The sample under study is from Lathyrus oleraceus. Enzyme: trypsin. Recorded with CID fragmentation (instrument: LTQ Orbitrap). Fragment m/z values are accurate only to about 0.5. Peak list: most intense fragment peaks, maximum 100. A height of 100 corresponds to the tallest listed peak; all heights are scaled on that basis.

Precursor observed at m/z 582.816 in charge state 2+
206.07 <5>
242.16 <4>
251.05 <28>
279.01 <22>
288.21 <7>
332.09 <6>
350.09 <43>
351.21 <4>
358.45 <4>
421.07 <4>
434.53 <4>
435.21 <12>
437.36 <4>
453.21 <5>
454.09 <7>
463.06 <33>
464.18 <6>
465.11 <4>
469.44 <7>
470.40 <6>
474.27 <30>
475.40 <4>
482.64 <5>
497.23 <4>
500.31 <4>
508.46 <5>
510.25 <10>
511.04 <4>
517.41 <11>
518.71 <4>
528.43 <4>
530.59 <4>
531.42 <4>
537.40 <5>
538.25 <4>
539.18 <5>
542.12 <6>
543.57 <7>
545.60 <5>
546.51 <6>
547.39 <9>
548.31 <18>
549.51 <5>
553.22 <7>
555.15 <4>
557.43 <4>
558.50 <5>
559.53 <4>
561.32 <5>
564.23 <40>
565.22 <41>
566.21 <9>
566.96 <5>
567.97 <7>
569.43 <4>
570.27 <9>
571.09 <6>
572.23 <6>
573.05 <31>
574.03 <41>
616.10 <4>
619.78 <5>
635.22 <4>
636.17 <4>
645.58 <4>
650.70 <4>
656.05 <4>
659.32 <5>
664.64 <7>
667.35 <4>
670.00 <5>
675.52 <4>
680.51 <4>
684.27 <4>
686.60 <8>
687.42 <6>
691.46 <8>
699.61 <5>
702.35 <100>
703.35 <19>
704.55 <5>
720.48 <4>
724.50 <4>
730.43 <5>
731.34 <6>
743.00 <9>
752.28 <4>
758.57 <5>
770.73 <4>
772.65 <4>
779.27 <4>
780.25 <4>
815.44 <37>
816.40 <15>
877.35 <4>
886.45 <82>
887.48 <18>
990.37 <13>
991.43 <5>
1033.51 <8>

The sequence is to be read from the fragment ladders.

Since the precursor at m/z 582.816 has charge 2+, its neutral mass is 1163.617 Da.

y ladder, starting at 19.018 for water plus a proton, read from the C-terminus:
y2 288.21: +269.19 = a gap (could be L/I + R, in either order)
y3 474.27: +186.06 = W
y5 702.35: +228.08 = a gap (could be D + L/I, or E + V, or M + P, or N + N, in either order)
y6 815.44: +113.09 = L/I
y7 886.45: +71.01 = A
y8 1033.51: +147.06 = F
Remainder from the last y ion to MH+: 131.11 = M

b-ion series, N-terminus onward, starting at 1.007 (a proton):
b2 279.01: +278.00 = a gap (could be D + Y, or F + M, or M + M(+15.99), in either order)
b3 350.09: +71.08 = A
b4 463.06: +112.97 = L/I
b6 691.46: +228.40 = a gap (could be D + L/I, or E + V, or M + P, or N + N, in either order)
b7 877.35: +185.89 = W
b8 990.37: +113.02 = L/I
From the end of the b ladder to the whole peptide (MH+, less water): 156.24 = R

Partial sequence: MFAL(228.40 Da)WLR. Leu and Ile weigh the same, so both are written L.

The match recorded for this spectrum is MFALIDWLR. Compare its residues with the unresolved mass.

Gap 228.40 -> ID (228.111)
Whole peptide: calculated 1163.616 Da, measured 1163.617.

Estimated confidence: firm, 99%
Ions assigned: 702.35 = y5, 886.45 = y7, 350.09 = b3, 574.03 = parent-H2O(2+), 815.44 = y6, 463.06 = b4, 474.27 = y3, 251.05 = a2, 279.01 = b2, 703.35 = y5 iso1, 887.48 = y7 iso1, 548.31 = a5, 816.40 = y6 iso1, 990.37 = b8, 435.21 = a4 or y7-H2O(2+), 517.41 = y8(2+), 1033.51 = y8, 691.46 = b6, 288.21 = y2, 572.23 = y4-NH3, 464.18 = b4 iso1, 332.09 = b3-H2O, 991.43 = b8 iso1, 475.40 = y3 iso1, 877.35 = b7, 351.21 = b3 iso1